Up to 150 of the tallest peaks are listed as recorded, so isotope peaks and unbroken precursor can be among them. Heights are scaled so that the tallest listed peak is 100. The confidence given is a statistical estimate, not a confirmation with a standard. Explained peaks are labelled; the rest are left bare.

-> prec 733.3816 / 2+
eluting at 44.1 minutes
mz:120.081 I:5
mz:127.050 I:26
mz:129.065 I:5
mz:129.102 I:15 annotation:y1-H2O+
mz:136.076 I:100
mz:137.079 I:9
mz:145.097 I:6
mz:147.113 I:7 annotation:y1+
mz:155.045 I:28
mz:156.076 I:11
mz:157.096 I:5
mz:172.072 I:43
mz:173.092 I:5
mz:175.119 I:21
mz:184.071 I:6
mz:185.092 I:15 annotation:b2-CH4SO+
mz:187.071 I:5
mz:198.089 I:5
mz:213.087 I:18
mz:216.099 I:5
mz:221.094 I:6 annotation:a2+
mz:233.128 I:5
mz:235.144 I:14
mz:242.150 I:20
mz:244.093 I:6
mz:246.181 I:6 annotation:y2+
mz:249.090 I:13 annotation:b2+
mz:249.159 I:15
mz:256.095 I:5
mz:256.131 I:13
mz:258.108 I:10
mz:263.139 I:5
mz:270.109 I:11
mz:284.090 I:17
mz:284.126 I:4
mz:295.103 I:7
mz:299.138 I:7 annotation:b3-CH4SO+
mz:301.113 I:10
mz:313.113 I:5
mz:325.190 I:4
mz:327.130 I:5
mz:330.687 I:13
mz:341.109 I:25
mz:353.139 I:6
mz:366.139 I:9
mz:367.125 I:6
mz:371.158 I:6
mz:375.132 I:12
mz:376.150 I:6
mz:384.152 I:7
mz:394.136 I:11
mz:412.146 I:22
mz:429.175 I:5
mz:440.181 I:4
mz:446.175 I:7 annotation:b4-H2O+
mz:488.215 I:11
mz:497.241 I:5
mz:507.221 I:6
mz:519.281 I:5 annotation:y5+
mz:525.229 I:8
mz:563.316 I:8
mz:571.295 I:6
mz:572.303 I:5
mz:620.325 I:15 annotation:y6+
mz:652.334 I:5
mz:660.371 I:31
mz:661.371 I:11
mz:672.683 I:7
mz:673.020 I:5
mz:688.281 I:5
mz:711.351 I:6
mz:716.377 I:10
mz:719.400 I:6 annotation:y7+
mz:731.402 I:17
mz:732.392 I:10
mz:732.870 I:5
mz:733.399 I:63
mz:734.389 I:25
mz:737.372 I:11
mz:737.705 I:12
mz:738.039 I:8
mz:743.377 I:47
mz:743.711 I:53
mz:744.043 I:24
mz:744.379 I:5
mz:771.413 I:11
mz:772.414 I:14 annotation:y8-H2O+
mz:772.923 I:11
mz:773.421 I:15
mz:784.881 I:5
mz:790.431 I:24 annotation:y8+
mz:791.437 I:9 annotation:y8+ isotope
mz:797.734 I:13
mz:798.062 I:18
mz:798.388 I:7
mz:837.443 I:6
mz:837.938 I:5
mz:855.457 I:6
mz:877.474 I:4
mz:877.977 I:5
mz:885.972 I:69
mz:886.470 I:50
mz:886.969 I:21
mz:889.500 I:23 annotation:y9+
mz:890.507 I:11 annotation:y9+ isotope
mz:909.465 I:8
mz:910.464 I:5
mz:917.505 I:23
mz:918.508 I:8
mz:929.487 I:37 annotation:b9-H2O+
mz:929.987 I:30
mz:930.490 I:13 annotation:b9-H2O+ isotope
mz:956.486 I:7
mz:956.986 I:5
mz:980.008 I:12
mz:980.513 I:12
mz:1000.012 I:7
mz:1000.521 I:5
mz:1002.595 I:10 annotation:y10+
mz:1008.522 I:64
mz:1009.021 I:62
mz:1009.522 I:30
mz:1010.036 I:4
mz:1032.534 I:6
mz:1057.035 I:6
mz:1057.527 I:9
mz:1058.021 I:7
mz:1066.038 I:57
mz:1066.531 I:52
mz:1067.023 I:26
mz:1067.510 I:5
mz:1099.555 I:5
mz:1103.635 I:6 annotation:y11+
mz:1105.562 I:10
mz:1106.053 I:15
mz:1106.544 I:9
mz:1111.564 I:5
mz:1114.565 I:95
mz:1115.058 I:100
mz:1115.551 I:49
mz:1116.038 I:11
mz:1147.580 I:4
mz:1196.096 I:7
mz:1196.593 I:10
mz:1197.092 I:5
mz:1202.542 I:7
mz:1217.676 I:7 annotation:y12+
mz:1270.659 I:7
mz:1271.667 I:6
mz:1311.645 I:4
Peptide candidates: {"M(+15.99)TNTLVAVTGSEVK": "90%"}
Modifications: oxidation on M1 | Theoretical neutral mass: 1464.7494 Da | Bond coverage: 10 of 13 | Residues the ladder does not order: M1-T2, G10-E12

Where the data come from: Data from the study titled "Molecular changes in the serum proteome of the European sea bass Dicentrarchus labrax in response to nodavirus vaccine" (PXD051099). Taxon: Dicentrarchus labrax. Sample details: material: blood serum. Protein cleavage by trypsin. Source instrument: Orbitrap Exploris 480.